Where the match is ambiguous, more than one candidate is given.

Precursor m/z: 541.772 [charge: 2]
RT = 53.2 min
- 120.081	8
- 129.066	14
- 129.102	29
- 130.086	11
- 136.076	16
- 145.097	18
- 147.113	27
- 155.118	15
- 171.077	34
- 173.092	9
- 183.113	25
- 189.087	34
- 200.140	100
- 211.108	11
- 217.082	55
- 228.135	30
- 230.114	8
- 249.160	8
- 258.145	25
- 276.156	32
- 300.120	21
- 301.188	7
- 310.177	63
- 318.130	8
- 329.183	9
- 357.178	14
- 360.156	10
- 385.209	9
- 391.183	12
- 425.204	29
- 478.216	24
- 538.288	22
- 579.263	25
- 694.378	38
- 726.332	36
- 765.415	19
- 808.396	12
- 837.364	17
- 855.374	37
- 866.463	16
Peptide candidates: {"TDTAGVIDYK": "50%", "TDTAGVLDYK": "50%"}
Peaks accounted for, assuming the first:
y(1): 147.113
y(2): 310.177
y(3): 425.204
y(4): 538.288
y(6): 694.378
y(7): 765.415
y(8): 866.463
b(2): 217.082
b(3): 318.130
y(1)-H2O: 129.102
y(1)-NH3: 130.086
b(3)-H2O: 300.120
a(2): 189.087
int(TAG): 230.114
int(TAGV): 329.183
int(GVID): 385.209
immonium Y: 136.076
Further peaks fit a co-eluting peptide: NLEFTSDEK, 2+, precursor 541.75. Ions: b(2) 228.135, y(2) 276.156, b(3) 357.178, y(3) 391.183, y(4) 478.216, y(5) 579.263, y(6) 726.332, y(7) 855.374

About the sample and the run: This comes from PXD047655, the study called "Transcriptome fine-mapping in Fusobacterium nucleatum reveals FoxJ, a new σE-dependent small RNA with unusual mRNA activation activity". The sample analysed here came from Fusobacterium nucleatum subsp. nucleatum ATCC 23726. Conditions of this sample: strain: ATCC 23726; material: cells; genome: NZ_CP028109.1. Protein cleavage by trypsin. For these measurements the instrument was Orbitrap Fusion and fragmentation was done by HCD.